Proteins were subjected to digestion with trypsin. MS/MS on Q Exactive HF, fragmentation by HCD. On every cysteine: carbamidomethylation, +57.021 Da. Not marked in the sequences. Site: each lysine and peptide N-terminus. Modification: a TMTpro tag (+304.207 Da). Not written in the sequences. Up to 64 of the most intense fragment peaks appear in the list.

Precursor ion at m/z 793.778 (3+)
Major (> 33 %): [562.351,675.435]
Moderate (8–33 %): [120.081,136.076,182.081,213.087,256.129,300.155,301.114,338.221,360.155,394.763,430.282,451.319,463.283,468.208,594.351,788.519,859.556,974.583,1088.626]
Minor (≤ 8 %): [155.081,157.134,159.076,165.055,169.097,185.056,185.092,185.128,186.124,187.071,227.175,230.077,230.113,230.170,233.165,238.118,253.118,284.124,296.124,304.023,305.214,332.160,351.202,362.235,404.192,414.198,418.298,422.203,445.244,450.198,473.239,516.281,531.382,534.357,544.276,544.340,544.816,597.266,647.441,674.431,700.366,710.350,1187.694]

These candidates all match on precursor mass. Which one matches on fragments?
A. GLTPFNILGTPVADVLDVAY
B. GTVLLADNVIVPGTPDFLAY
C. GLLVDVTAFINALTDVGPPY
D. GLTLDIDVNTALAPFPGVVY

Select B (GTVLLADNVIVPGTPDFLAY). Compare the matched b and y ions: 3 for A, 11 for B, 2 for C and 2 for D.

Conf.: 99%
Ions assigned: 675.44 b4 | 562.35 b3 | 788.52 b5 | 213.09 PD internal | 360.16 PDF internal | 120.08 Imm-F | 974.58 b7 | 182.08 y1 | 463.28 b2 | 256.13 PGT internal | 136.08 Imm-Y | 1088.63 b8 | 468.21 PGTPD internal | 301.11 ADN internal | 859.56 b6 | 300.16 LAD internal | 155.08 PG internal | 185.13 LA internal | 230.08 DN internal | 253.12 y2 | 473.24 PDFL internal | 534.36 a3 | 238.12 PGT-H2O internal | 544.28 PDFLA internal | 187.07 AD internal | 414.20 LADN internal | 647.44 a4 | 305.21 cleaved tag | 185.09 PD-CO internal | 157.13 LA-CO internal | 1187.69 b9 | 544.34 b3-H2O | 362.24 b1 | 159.08 GT internal | 227.18 LL internal